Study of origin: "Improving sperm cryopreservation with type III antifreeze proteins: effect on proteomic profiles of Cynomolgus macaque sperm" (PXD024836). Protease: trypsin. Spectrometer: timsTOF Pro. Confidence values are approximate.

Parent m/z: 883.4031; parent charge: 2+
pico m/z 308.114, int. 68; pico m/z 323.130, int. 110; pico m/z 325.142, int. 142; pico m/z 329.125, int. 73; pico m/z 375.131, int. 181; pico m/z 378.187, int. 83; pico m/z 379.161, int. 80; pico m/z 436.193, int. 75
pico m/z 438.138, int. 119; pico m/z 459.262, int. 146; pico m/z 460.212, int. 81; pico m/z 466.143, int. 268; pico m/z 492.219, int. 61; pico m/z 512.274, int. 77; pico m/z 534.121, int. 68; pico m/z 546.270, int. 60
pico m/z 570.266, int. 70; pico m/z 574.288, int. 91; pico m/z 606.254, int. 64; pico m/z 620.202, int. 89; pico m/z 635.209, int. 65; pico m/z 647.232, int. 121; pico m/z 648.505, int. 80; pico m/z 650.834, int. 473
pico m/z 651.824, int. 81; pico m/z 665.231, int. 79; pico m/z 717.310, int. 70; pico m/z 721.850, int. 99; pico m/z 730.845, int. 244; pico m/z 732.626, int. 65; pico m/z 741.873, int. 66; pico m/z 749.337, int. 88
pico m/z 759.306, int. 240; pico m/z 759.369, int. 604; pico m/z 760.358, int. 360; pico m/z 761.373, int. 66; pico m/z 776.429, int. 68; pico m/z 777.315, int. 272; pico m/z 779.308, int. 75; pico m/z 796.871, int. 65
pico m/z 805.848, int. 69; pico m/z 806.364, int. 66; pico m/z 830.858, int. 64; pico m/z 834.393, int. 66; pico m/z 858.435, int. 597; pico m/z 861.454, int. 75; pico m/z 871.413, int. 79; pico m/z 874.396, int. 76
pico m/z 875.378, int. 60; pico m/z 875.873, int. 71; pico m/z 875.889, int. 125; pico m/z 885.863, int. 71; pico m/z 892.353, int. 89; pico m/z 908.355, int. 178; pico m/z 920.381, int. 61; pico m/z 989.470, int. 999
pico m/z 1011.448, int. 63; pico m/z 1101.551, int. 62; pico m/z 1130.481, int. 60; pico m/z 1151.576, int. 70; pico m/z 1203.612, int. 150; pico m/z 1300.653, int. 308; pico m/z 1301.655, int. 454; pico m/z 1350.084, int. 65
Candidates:
#1 SSMC[Carbamidomethyl]PTIMVGQDGQVR: fairly confident, 90%
PTMs: carbamidomethylation on C4
Share of listed intensity explained: 56%
Cleavages seen: 8 of 15
Precursor neutral mass: 1764.792 Da
Order not shown by the fragments: S1-M3, T6-I7, G10-Q11, G13-R16
Labelled peaks: y4+ at 459.26, b4+ at 466.14, y5+ at 574.29, y12++ at 650.83, y13-H2O++ at 721.85, y13++ at 730.85, b7-H2O+ at 759.31, y7+ at 759.37, b7+ at 777.32, y8+ at 858.44, p-H2O++ at 874.40, b8+ at 908.36, y9+ at 989.47, y11+ at 1203.61, y12+ at 1300.65, y12+ iso1 at 1301.66